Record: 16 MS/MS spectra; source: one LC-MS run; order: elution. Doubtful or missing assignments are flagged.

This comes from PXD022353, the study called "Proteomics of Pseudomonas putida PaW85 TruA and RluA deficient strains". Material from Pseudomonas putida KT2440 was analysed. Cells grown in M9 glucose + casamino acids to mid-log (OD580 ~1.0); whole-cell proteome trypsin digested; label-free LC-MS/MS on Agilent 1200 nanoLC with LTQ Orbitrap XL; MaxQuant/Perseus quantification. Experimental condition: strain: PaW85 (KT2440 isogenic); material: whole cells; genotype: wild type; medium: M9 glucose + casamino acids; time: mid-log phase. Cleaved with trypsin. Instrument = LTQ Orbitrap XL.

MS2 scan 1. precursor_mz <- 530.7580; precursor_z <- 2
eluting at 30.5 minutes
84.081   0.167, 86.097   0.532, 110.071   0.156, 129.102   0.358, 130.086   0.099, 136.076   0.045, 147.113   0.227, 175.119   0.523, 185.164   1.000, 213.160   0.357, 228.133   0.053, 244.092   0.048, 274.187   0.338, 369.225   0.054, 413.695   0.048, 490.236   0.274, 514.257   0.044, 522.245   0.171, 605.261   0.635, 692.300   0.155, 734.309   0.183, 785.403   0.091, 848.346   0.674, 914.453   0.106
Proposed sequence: VLNEN(+0.98)GGNSR
Assignment confidence: high
Other contenders: none close
Precursor mass error: +6.5 ppm
Share of listed intensity explained: 70%
Bond coverage: 5 of 9
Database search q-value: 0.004
From protein: Glyceraldehyde-3-phosphate dehydrogenase (PP_3443, Q88HB7)
Labelled peaks: 175.12: y1; 490.24: y5; 605.26: y6; 734.31: y7; 848.35: y8; 213.16: b2; 185.16: a2; 522.25: precursor-NH3²⁺; 228.13: int LN; 244.09: int NE; 86.10: Imm-L/I

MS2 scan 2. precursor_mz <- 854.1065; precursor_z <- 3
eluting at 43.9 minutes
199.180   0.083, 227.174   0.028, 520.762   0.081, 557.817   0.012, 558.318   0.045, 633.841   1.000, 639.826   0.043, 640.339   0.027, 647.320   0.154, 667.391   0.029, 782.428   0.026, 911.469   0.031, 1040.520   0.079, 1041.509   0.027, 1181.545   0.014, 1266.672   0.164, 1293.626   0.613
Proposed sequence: unassigned

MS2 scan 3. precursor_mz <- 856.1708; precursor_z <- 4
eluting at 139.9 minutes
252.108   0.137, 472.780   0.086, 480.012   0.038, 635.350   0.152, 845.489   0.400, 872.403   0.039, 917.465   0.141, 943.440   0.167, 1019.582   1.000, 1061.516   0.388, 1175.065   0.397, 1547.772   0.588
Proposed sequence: HNVAATFMAKPMTGEPGSAMHLHQSVVDAVTGK as its M+2 isotope
Assignment confidence: very low
Other contenders: HNVAATFMAKPMTGEPGSAMHLHQSVVDVATGK as its M+2 isotope - very low
Another sequence also explains some of the peaks.
Labelled peaks under the best match: 917.47: y18²⁺; 1175.07: y23²⁺; 252.11: b2; 872.40: b8; 943.44: b9

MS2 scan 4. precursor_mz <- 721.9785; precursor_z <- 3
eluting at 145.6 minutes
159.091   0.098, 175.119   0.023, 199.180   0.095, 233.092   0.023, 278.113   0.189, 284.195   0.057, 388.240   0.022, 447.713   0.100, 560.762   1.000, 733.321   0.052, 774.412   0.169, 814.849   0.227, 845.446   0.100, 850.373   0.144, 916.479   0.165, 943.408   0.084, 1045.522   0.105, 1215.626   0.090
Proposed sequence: YNWAYETDPEPYMDGRR as its M+1 isotope
Assignment confidence: high
Other contenders: YNWAYETDPEPFM(+15.99)DGRR as its M+1 isotope - very low
Another sequence also explains some of the peaks.
Share of listed intensity explained: 71%
Bond coverage: 8 of 16
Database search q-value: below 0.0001
From protein: Oxygen-dependent choline dehydrogenase (betA, Q88CW6)
Labelled peaks under the best match: 175.12: y1; 388.24: y3; 447.71: y7²⁺; 560.76: y9²⁺; 733.32: y12²⁺; 814.85: y13²⁺; 850.37: y14²⁺; 943.41: y15²⁺; 278.11: b2; 159.09: Imm-W

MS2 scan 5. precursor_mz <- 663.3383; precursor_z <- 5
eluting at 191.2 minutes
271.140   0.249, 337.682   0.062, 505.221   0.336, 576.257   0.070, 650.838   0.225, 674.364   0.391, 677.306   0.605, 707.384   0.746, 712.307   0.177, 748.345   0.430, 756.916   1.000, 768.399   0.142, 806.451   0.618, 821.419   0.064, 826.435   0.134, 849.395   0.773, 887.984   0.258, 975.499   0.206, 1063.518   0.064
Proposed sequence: LSGEGEAGTHGGPTGDLYVVISVREHEIFQR as its M+2 isotope
Assignment confidence: low
Other contenders: none close
Labelled peaks: 650.84: y10²⁺; 707.38: y11²⁺; 756.92: y12²⁺; 806.45: y13²⁺; 887.98: y14²⁺; 975.50: y27³⁺; 712.31: b16²⁺; 674.36: y5-H2O; 337.68: y5-H2O²⁺

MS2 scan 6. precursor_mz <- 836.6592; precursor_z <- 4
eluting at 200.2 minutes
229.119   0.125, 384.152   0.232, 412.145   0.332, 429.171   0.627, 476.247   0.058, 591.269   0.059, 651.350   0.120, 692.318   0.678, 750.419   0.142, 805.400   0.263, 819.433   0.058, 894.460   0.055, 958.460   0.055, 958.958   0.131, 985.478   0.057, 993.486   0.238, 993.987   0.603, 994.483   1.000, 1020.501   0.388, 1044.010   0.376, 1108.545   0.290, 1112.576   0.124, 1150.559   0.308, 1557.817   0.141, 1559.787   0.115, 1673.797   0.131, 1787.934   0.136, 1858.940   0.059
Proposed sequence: ELHSAIVSFQIDPTMPQAEEVSQITDATER as its M+1 isotope
Assignment confidence: high
Other contenders: none close
Share of listed intensity explained: 29%
Bond coverage: 9 of 29
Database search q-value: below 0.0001
From protein: Protein phosphatase CheZ (cheZ, Q88EW3)
Labelled peaks: 476.25: y4; 591.27: y5; 692.32: y6; 805.40: y7; 1020.50: y9; 1673.80: y15; 651.35: b6; 750.42: b7; 1112.58: b10; 819.43: b8-H2O

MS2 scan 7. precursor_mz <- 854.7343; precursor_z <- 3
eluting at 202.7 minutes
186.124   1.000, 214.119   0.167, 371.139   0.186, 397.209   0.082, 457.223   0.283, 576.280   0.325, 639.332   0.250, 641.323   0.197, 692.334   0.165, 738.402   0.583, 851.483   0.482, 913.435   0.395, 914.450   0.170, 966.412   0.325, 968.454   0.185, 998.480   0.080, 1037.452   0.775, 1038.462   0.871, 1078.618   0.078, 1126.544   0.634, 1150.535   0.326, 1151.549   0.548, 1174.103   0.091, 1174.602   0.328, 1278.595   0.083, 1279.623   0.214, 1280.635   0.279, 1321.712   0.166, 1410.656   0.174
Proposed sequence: ERGYDVGFNLMQIANC(+57.02)SESEIK as its M+2 isotope
Assignment confidence: high
Other contenders: none close
Share of listed intensity explained: 38%
Bond coverage: 7 of 21
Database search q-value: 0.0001
From protein: Aldolase/synthase (PP_1791, Q88LY5)
Labelled peaks: 692.33: y6; 966.41: y8; 1037.45: y9; 1150.54: y10; 1278.60: y11; 1038.46: b9; 1151.55: b10; 576.28: b10²⁺; 1410.66: b12

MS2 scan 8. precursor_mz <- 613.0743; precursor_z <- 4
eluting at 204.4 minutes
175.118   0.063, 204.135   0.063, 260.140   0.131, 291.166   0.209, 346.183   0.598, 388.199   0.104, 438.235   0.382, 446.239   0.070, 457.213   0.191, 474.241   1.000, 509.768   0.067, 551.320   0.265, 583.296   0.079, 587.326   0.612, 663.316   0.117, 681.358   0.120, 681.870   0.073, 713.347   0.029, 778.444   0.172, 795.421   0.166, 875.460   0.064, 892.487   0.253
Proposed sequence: MKQYLDLVRDVIDNGTLQGNR as its M+1 isotope
Assignment confidence: high
Other contenders: none close
Share of listed intensity explained: 62%
Bond coverage: 8 of 20
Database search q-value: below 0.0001
From protein: Thymidylate synthase (thyA, Q88CN9)
Labelled peaks: 175.12: y1; 346.18: y3; 474.24: y4; 587.33: y5; 260.14: b2; 388.20: b3; 681.36: b11²⁺; 795.42: b13²⁺; 457.21: y4-NH3

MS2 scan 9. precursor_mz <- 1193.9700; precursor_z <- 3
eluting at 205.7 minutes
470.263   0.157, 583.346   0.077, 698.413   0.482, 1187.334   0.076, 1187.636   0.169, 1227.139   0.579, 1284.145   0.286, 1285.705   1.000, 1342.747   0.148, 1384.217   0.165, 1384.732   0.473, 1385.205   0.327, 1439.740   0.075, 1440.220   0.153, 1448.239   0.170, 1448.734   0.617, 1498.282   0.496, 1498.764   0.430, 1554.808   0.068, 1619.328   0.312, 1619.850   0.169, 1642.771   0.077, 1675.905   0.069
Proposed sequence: QVIELVQ(+0.98)SLNPRPGSQIESSEPEYVVPDVIVR as its M+2 isotope
Assignment confidence: moderate
Other contenders: QVIELVQSLNPRPGSQIESSEPEYVVPDVIVR as its M+3 isotope - very low; QVIELVQSLN(+0.98)PRPGSQIESSEPEYVVPDVIVR as its M+2 isotope - very low
The extra dalton could be deamidation or an isotope peak.
From protein: RNA polymerase sigma-54 factor (rpoN, P0A171)
Labelled peaks under the best match: 698.41: y6; 1285.71: y11; 1227.14: y22²⁺; 1284.15: y23²⁺; 1384.22: y25²⁺; 1448.73: y26²⁺; 1498.28: y27²⁺; 1554.81: y28²⁺; 1619.33: y29²⁺; 1675.91: y30²⁺; 470.26: b4; 583.35: b5; 1619.85: b15; 1439.74: y26-H2O²⁺; 1440.22: y26-NH3²⁺; 1187.64: precursor-NH3³⁺

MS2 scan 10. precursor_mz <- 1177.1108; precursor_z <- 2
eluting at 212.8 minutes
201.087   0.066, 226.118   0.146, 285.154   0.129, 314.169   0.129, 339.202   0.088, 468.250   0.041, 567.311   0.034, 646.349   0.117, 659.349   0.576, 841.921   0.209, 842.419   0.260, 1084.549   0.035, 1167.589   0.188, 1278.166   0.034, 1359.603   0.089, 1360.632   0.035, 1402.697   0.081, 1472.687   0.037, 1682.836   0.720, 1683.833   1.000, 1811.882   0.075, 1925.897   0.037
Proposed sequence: EALLNGAPILC(+57.02)DAHMVAEGITR as its M+2 isotope
Assignment confidence: low
Other contenders: EALLN(+0.98)GAPILC(+57.02)DAHMVAEGITR as its M+1 isotope - low
The extra dalton could be deamidation or an isotope peak.
From protein: Precorrin-8X methylmutase (cobH, Q88DJ7)
Labelled peaks under the best match: 646.35: y6; 1084.55: y10; 1359.60: y12; 1472.69: y13; 1682.84: y15; 841.92: y15²⁺; 201.09: b2; 314.17: b3; 1167.59: precursor-NH3²⁺; 226.12: int GAP; 285.15: int LNG; 339.20: int GAPI; 842.42: y15²⁺+i; 1683.83: y15+i

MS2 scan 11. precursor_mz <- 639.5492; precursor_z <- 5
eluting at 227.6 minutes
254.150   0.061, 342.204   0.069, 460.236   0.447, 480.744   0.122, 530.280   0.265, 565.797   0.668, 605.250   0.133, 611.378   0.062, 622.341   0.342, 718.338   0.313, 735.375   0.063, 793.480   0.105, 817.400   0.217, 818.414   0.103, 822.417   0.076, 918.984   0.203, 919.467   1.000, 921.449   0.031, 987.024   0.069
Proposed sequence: VLELVWQSHKPLGAYDILAVLSEQDGRR as its M+1 isotope
Assignment confidence: high
Other contenders: none close
Share of listed intensity explained: 40%
Bond coverage: 7 of 27
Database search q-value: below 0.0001
From protein: Ferric uptake regulation protein (fur, Q88RL0)
Labelled peaks: 480.74: y8²⁺; 530.28: y9²⁺; 565.80: y10²⁺; 622.34: y11²⁺; 987.02: y18²⁺; 342.20: b3; 918.98: b16²⁺

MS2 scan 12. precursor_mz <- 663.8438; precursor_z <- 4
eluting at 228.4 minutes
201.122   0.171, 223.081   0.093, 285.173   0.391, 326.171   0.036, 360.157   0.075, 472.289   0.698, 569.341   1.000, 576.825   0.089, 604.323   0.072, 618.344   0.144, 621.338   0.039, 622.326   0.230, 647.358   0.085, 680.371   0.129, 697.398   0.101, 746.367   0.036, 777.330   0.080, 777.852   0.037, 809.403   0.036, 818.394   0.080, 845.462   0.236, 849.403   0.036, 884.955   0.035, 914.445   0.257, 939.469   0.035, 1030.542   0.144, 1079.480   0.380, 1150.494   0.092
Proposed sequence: QGKPLDPFDLIC(+57.02)HVAFDQPPLSR as its M+2 isotope
Assignment confidence: low
Other contenders: none close
Labelled peaks: 472.29: y4; 569.34: y5; 285.17: y5²⁺; 697.40: y6; 1030.54: y9; 680.37: y6-NH3; 621.34: b6-H2O; 622.33: b6-NH3; 604.32: b11-NH3²⁺; 201.12: int LS; 326.17: int PLD; 360.16: int DPF

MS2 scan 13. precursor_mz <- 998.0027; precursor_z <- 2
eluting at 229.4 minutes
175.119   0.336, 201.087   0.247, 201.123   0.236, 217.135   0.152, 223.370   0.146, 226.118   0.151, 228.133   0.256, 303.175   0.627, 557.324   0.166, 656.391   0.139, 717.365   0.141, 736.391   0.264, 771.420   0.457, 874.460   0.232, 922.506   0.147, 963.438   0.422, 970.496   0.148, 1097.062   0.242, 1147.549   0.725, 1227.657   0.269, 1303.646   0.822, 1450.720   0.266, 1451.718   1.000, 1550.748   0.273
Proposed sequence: ATAAEVFGVALEDVTTDQR as its M+2 isotope
Assignment confidence: high
Other contenders: none close
Share of listed intensity explained: 65%
Bond coverage: 6 of 18
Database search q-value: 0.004
From protein: DNA polymerase I (polA, Q88RK6)
Labelled peaks: 175.12: y1; 303.18: y2; 963.44: y8; 1147.55: y10; 1303.65: y12; 1450.72: y13; 226.12: b3-H2O; 201.09: int AE; 201.12: int VT; 228.13: int GVA; 1451.72: y13+i

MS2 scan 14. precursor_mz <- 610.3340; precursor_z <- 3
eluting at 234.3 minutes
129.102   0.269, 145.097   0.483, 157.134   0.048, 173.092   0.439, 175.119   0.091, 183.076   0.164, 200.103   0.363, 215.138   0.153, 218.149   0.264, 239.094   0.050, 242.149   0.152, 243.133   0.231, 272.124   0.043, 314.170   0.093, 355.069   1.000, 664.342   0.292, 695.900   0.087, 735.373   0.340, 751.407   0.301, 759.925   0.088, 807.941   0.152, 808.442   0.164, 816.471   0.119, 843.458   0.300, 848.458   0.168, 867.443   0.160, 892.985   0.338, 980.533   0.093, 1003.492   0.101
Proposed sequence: LGAMQVQRQADALSALR as its M+1 isotope
Assignment confidence: low
Other contenders: HLTPSMSLLLAFEAAAR as its M+1 isotope - very low
Another sequence also explains some of the peaks.
Labelled peaks under the best match: 175.12: y1; 816.47: y8; 242.15: b3; 735.37: b14²⁺; 867.44: b8-NH3

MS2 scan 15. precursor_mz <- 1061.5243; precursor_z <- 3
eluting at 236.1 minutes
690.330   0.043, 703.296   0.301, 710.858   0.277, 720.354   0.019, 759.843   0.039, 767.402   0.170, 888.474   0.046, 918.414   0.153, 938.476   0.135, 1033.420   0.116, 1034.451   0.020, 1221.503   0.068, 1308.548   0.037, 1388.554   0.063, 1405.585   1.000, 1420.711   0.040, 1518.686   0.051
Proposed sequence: YLQADFDKVSIASLLLPSGMN(+0.98)GDEDLNQK
Assignment confidence: low
Other contenders: none close
Labelled peaks: 918.41: y8; 1221.50: y11; 1308.55: y12; 1405.59: y13; 703.30: y13²⁺; 1518.69: y14; 759.84: y14²⁺; 1388.55: y13-NH3; 1420.71: b13-H2O; 710.86: b13-H2O²⁺; 767.40: b14-H2O²⁺

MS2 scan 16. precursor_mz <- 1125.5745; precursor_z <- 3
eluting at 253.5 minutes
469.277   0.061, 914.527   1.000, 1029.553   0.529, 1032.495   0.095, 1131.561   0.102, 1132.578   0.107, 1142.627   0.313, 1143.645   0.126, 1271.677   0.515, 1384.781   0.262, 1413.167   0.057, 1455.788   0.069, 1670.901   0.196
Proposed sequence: AVVQAAFSEEVLDEGANSTAIELDPETTVVLR as its M+1 isotope
Assignment confidence: high
Other contenders: none close
Share of listed intensity explained: 78%
Bond coverage: 8 of 31
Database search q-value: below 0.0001
From protein: Periplasmic chaperone PpiD (PP_2304, Q88KI6)
Labelled peaks: 914.53: y8; 1029.55: y9; 1142.63: y10; 1271.68: y11; 1455.79: y13; 469.28: b5; 1032.50: b10; 1131.56: b11